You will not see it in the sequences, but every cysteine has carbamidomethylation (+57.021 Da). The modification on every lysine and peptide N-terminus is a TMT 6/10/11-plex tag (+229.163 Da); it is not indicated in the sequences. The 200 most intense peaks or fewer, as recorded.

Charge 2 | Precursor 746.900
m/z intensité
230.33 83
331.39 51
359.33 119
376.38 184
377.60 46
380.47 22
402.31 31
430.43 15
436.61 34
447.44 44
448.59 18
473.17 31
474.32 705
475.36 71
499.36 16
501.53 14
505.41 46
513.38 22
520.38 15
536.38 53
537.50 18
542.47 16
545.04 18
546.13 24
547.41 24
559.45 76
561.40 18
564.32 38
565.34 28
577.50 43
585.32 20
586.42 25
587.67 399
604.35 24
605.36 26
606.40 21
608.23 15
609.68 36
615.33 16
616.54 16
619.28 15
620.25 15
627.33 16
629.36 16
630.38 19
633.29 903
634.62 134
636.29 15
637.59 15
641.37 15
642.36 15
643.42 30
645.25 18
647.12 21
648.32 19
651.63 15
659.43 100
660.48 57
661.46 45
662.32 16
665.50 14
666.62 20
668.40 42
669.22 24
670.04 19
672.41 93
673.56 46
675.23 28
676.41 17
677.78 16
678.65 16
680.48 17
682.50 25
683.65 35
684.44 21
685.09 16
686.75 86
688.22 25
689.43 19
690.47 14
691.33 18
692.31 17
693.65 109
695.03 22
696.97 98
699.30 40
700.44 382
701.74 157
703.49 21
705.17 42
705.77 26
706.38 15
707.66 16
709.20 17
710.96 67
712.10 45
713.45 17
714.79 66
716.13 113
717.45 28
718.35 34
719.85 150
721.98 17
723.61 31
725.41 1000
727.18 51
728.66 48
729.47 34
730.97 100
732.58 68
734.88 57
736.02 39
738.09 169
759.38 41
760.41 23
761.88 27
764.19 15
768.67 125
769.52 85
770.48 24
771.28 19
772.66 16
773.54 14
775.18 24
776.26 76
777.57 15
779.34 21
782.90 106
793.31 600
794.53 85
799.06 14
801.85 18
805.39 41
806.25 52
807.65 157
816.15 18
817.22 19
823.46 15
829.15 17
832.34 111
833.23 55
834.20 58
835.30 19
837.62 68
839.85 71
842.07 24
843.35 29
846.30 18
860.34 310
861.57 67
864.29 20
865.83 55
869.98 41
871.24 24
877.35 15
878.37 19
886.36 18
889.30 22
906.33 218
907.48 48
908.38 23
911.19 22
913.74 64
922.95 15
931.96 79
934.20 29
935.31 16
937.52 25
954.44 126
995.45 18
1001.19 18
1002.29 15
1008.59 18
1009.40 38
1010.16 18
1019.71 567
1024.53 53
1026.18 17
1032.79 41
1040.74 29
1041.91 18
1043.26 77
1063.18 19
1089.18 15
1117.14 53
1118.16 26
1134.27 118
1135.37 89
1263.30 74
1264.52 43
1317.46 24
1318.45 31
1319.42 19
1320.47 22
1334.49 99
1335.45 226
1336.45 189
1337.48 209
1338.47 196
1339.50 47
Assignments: 633.29 = y3, 474.32 = b2, 793.31 = y4, 1019.71 = y6, 587.67 = b3, 700.44 = b4, 860.34 = b5, 906.33 = y5, 376.38 = y1, 738.09 = precursor-H2O^2+, 359.33 = b1, 672.41 = a4, 475.36 = b2 13C, 536.38 = y2, 907.48 = y5 13C, 682.50 = b4-H2O, 537.50 = y2 13C
Match: EDLICPCK
Chance of being right: 99%
PTMs: only the fixed ones
Formula: C58[13C]8H111N13[15N]2O19S2
Matched intensity: 36%
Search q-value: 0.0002
Protein: Rho-associated protein kinase 1 (ROCK1, Q13464)
Location: 1277-1284
Observed mass: 1491.785 Da
Order not fixed by the main ion series: none

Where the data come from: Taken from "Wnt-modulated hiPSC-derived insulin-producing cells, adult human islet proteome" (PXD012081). The origin of the sample is Homo sapiens. The sample: run type: fraction series; material: hiPSC-derived pancreatic endocrine cells and adult pancreatic islets (mixed in TMT pool); extract: basic pH reversed-phase peptide fraction. Cleavage enzyme: trypsin. Setup: Orbitrap Fusion, CID. Low-resolution MS/MS; allow 0.5 m/z on fragment masses.